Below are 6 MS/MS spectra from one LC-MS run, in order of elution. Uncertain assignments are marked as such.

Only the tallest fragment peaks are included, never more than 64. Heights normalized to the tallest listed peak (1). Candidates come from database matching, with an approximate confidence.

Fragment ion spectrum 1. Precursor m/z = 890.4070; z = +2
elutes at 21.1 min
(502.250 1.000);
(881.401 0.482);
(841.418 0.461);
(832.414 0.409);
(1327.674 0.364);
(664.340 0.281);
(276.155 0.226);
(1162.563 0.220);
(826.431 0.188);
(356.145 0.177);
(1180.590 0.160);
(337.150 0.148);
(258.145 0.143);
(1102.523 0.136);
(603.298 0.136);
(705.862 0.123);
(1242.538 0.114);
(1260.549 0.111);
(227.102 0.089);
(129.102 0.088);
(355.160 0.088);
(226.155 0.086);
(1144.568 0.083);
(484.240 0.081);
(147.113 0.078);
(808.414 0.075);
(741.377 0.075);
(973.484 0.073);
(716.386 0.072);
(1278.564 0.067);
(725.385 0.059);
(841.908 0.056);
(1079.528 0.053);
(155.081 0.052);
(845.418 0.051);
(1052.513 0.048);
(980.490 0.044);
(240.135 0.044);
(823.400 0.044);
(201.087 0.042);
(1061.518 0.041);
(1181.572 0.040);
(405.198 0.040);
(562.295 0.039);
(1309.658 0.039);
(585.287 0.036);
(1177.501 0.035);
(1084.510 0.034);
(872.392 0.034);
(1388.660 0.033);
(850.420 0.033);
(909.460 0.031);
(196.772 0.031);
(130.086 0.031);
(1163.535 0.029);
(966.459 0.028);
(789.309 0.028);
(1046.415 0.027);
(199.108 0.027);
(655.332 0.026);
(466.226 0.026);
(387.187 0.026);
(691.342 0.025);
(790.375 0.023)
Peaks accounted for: 147.113: y1 +K, 276.155: y2 +E, 405.198: y3 +E, 502.250: y4 +P, 603.298: y5 +T, 716.386: y6 +L, 845.418: y7 +E, 973.484: y8 +Q, 1102.523: y9 +E, 1327.674: y11 +PK, 664.340: y11²⁺, 201.087: b2 +EA, 1278.564: b11, 129.102: y1-H2O, 130.086: y1-NH3, 258.145: y2-H2O, 387.187: y3-H2O, 484.240: y4-H2O, 585.287: y5-H2O, 1084.510: y9-H2O, 1309.658: y11-H2O, 655.332: y11-H2O²⁺, 705.862: y12-H3PO4²⁺, 741.377: y13-H3PO4²⁺, 355.160: b4-H3PO4, 966.459: b9-H3PO4, 1046.415: b9-H2O, 1079.528: b10-H3PO4, 1180.590: b11-H3PO4, 1260.549: b11-H2O, 841.418: prec-H3PO4²⁺, 881.401: prec-H2O²⁺, 199.108: int. TP, 226.155: int. PK, 227.102: int. PE, 356.145: int. PEE, 725.385: int. PKEQEL
Candidate: EAAT(ph)PKEQELTPEEK
Match probability: 99%
Chemical formula: C72H119N18O32P
Matched intensity: 72%
Source protein: PWWP domain-containing protein (SMACR_04341, A0A8S9A1I4)
Protein's organism: Sordaria macrospora
Precursor neutral mass: 1778.799 Da

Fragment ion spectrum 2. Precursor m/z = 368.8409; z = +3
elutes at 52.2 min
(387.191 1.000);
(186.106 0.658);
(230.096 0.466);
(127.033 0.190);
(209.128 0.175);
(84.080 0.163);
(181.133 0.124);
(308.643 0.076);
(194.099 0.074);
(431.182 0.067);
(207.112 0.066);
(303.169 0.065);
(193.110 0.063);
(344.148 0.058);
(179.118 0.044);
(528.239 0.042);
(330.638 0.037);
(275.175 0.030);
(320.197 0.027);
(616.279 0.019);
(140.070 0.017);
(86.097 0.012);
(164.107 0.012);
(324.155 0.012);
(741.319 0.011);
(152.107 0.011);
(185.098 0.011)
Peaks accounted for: -
Candidate: none found
Precursor neutral mass: 1103.501 Da

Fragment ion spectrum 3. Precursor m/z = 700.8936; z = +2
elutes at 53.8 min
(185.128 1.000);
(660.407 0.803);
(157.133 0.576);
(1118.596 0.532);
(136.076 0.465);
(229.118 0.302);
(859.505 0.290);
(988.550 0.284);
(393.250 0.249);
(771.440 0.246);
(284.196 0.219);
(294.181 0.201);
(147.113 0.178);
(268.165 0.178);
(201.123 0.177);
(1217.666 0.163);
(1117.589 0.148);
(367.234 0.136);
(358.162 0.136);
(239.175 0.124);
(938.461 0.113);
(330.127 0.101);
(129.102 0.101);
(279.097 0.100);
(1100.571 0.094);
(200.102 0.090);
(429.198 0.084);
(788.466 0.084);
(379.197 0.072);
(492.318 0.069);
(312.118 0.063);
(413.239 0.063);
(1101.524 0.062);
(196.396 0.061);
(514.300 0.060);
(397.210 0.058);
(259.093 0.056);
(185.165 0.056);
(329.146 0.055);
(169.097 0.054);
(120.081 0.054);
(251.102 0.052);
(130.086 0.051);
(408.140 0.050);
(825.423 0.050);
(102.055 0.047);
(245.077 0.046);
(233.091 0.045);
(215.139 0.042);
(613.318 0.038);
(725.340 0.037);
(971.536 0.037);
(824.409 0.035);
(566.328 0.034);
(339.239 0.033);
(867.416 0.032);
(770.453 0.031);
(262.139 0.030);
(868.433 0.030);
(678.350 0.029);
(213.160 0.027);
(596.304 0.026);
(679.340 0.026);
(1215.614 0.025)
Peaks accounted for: 147.113: y1 +K, 294.181: y2 +F, 393.250: y3 +V, 492.318: y4 +V, 660.407: y6 +PA, 788.466: y7 +Q, 859.505: y8 +A, 988.550: y9 +E, 1117.589: y10 +E, 185.128: b2 +AL, 284.196: b3 +V, 413.239: b4 +E, 613.318: b6 +EA, 129.102: y1-H2O, 130.086: y1-NH3, 771.440: y7-NH3, 1100.571: y10-NH3, 157.133: a2, 169.097: int. PA, 185.165: int. LV-CO, 200.102: int. AQ, 201.123: int. VE-CO, 213.160: int. LV, 229.118: int. VE, 259.093: int. EE, 268.165: int. PAV, 312.118: int. EEA-H2O, 329.146: int. EAQ, 330.127: int. EEA, 358.162: int. VEE, 367.234: int. PAVV, 429.198: int. VEEA, 514.300: int. PAVVF, 102.055: Imm-E, 120.081: Imm-F
Candidate: ALVEEAQPAVVFK
Match probability: 99%
Chemical formula: C65H105N15O19
Matched intensity: 72%
Source protein: TauD/TfdA-like domain-containing protein (SMACR_02737, A0A8S9A6P8)
Protein's organism: Sordaria macrospora
Precursor neutral mass: 1399.773 Da

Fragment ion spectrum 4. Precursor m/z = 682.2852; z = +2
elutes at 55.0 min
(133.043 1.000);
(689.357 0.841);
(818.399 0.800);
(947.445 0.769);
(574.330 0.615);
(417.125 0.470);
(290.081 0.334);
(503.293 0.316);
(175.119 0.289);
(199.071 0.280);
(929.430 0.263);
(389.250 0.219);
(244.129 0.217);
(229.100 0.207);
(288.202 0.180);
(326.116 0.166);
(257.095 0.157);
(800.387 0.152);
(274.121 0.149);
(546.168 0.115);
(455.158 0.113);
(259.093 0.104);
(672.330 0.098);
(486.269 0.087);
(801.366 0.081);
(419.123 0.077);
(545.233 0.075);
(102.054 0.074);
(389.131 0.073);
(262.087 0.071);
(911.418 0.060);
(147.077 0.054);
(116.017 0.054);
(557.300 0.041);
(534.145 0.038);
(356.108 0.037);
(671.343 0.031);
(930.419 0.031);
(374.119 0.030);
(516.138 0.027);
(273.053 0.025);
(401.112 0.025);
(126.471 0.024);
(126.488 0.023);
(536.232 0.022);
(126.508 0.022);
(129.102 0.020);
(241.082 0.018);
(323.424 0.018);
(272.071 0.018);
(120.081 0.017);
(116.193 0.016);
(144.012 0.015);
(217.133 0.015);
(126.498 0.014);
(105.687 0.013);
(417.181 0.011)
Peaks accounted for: 175.119: y1 +R, 288.202: y2 +L, 389.250: y3 +T, 503.293: y4 +N, 574.330: y5 +A, 689.357: y6 +D, 818.399: y7 +E, 947.445: y8 +E, 257.095: b2 +C(pyrocam)L, 417.125: b3 +C(cam), 546.168: b4 +E, 486.269: y4-NH3, 557.300: y5-NH3, 671.343: y6-H2O, 672.330: y6-NH3, 800.387: y7-H2O, 801.366: y7-NH3, 929.430: y8-H2O, 930.419: y8-NH3, 545.233: y9-H2O²⁺, 116.017: a1, 229.100: a2, 389.131: a3, 241.082: int. EE-H2O, 259.093: int. EE, 262.087: int. C(cam)E-CO, 272.071: int. C(cam)E-H2O, 274.121: int. LC(cam), 290.081: int. C(cam)E, 356.108: int. EED-H2O, 374.119: int. EED, 401.112: int. C(cam)EE-H2O, 419.123: int. C(cam)EE, 102.054: Imm-E, 133.043: Imm-C(cam)
Candidate: C(pyrocam)LC(cam)EEDANTLR
Match probability: 75%
Precursor neutral mass: 1362.556 Da

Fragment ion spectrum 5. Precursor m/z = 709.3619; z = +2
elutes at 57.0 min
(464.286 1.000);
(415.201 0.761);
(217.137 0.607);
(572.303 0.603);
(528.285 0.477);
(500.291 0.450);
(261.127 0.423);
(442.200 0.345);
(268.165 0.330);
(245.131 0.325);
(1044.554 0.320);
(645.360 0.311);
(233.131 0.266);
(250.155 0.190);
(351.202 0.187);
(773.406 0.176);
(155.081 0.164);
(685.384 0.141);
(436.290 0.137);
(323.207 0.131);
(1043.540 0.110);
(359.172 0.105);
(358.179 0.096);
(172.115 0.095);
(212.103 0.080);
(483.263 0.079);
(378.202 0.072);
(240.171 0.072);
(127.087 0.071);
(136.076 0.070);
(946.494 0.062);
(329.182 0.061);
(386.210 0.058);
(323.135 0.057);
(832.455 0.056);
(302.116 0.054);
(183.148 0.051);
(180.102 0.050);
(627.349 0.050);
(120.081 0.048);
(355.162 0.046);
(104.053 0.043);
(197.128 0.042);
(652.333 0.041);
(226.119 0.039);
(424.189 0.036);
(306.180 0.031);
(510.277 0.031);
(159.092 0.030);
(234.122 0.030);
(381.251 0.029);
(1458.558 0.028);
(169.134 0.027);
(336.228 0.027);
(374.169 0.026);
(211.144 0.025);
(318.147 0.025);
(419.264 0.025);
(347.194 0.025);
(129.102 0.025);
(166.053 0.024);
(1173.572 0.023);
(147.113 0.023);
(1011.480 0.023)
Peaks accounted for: 147.113: y1 +K, 347.194: y3 +EA, 572.303: y5 +PQ, 685.384: y6 +L, 832.455: y7 +F, 946.494: y8 +N, 1043.540: y9 +P, 245.131: b2 +ML, 374.169: b3 +E, 129.102: y1-H2O, 329.182: y3-H2O, 217.137: a2, 355.162: int. PQE, 359.172: int. PNF, 104.053: Imm-M, 120.081: Imm-F
Candidate: MLEPNFLPQEAK as its M+1 isotope
Match probability: 98%
Chemical formula: C64H101N15O19S
Matched intensity: 24%
Source protein: Uncharacterized protein (SMACR_02159, A0A8S8ZXK8)
Protein's organism: Sordaria macrospora
Precursor neutral mass: 1416.709 Da (M+1 peak)

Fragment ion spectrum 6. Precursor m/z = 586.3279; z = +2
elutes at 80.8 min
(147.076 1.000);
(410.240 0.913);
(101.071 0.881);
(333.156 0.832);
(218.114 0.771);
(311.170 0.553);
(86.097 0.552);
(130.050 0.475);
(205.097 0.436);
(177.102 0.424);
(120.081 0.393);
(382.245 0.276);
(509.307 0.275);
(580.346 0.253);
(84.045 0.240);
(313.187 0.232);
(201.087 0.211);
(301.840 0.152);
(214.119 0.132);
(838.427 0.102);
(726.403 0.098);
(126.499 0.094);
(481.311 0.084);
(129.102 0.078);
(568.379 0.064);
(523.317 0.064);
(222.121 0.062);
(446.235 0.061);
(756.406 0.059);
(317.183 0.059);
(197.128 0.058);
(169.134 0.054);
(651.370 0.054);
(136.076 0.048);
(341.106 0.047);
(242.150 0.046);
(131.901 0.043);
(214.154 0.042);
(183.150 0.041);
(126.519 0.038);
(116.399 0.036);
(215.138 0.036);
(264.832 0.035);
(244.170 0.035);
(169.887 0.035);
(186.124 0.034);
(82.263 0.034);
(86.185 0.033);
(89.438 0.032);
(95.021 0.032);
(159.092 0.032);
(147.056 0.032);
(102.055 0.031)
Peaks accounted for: 147.076: y1 +Q, 218.114: y2 +A, 317.183: y3 +V, 726.403: y7, 205.097: b2 +GF, 333.156: b3 +Q, 446.235: b4 +L, 756.406: b7 +PVN, 130.050: y1-NH3, 201.087: y2-NH3, 177.102: a2, 169.134: int. PV-CO, 186.124: int. VN-CO, 197.128: int. PV, 214.119: int. VN, 214.154: int. QL-CO, 242.150: int. QL, 311.170: int. PVN, 313.187: int. VNV, 410.240: int. PVNV, 509.307: int. PVNVV, 580.346: int. PVNVVA, 84.045: Imm-Q-NH3, 86.097: Imm-L/I, 101.071: Imm-Q, 120.081: Imm-F
Candidate: GFQLPVNVVAQ
Match probability: 99%
Chemical formula: C54H86N14O15
Matched intensity: 85%
Source protein: Large ribosomal subunit protein uL4 C-terminal domain-containing protein (SMACR_02606, A0A8S9A057)
Protein's organism: Sordaria macrospora
Precursor neutral mass: 1170.641 Da

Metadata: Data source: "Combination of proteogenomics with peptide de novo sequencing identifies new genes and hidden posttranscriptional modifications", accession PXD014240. This one is from Sordaria macrospora. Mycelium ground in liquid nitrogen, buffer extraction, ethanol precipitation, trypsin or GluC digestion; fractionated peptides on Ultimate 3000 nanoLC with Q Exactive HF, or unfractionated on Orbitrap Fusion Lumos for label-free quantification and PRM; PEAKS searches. Sample conditions: strain: R19027 (wild type); genotype: wild type; genome: PRJNA391581; material: mycelium; time: 7 days; medium: BMM liquid medium; method: trypsin digestion, pH 8. The protease used was trypsin.